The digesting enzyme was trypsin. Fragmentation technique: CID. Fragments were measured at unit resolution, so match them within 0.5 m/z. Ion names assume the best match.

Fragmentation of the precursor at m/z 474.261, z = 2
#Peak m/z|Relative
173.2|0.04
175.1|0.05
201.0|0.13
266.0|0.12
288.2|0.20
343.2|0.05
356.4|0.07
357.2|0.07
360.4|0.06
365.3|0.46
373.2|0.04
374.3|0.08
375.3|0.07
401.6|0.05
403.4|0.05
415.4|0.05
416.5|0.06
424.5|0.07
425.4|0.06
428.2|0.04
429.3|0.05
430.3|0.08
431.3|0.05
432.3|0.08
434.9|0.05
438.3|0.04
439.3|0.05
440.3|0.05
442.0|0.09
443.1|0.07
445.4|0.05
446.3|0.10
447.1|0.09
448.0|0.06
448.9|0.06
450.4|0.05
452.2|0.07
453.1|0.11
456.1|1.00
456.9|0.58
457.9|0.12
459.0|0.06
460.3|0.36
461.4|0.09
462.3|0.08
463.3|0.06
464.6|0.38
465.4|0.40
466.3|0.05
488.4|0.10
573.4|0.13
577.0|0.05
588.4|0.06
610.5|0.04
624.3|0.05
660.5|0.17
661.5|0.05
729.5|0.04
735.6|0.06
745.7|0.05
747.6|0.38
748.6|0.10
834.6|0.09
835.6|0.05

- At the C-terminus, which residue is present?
  It is arginine (R).

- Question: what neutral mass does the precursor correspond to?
  Evaluating 2 × (m/z − 1.00728) gives 946.507 Da.

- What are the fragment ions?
  173.2 [a2] | 175.1 [y1] | 201.0 [b2] | 288.2 [b3 or y2] | 403.4 [y3] | 460.3 [y4] | 461.4 [y4 M+1] | 465.4 [precursor-H2O++] | 488.4 [b5] | 573.4 [y5] | 660.5 [y6 or b7] | 729.5 [y7-H2O] | 747.6 [y7] | 748.6 [y7 M+1] | 834.6 [y8] | 835.6 [y8 M+1]

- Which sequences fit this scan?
  ISSSLGDIR
P(correct): 99%

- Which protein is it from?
  DUF5717 domain-containing protein (SAMN02745229_01476, A0A1M5YGZ5, Butyrivibrio fibrisolvens), residues 117 to 125.